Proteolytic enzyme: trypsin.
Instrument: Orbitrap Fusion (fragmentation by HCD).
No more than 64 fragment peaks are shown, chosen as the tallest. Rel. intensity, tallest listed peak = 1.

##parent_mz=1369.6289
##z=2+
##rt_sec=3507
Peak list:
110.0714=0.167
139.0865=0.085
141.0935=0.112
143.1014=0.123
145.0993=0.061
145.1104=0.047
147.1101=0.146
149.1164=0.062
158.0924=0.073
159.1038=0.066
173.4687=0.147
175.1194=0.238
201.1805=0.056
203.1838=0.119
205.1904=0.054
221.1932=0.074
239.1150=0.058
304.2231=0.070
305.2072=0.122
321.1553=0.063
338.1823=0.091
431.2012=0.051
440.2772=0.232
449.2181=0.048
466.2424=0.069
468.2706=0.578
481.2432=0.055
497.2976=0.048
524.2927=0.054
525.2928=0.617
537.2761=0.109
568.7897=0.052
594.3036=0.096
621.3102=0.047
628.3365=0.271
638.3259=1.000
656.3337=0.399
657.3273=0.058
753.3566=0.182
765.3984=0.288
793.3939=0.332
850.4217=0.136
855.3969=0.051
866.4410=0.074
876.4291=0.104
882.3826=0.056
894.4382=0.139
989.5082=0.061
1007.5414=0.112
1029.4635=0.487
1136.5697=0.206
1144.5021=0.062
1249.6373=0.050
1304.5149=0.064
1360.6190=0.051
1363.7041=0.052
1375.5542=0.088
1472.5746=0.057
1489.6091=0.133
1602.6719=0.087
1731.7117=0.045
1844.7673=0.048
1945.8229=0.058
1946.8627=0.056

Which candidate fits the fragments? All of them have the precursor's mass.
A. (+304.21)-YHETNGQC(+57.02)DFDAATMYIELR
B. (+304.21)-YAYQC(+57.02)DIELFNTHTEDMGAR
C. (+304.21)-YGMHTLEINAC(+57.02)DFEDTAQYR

(+304.21)-YGMHTLEINAC(+57.02)DFEDTAQYR, choice C. Number of matched b and y ions: 2 for A, 2 for B and 25 for C.

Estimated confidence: high
Labelled peaks: 175.1194 y1, 338.1823 y2, 466.2424 y3, 537.2761 y4, 638.3259 y5, 753.3566 y6, 882.3826 y7, 1029.4635 y8, 1144.5021 y9, 1304.5149 y10, 1375.5542 y11, 1489.6091 y12, 1602.6719 y13, 1731.7117 y14, 1945.8229 y16, 468.2706 b1, 525.2928 b2, 656.3337 b3, 793.3939 b4, 894.4382 b5, 1007.5414 b6, 1136.5697 b7, 1249.6373 b8, 1363.7041 b9, 855.3969 b12^2, 158.0924 y1-NH3, 321.1553 y2-NH3, 449.2181 y3-NH3, 621.3102 y5-NH3, 1472.5746 y12-NH3, 876.4291 b5-H2O, 989.5082 b6-H2O, 440.2772 a1, 497.2976 a2, 628.3365 a3, 765.3984 a4, 866.4410 a5, 1360.6190 precursor-H2O^2, 239.1150 int HT, 110.0714 imm(H)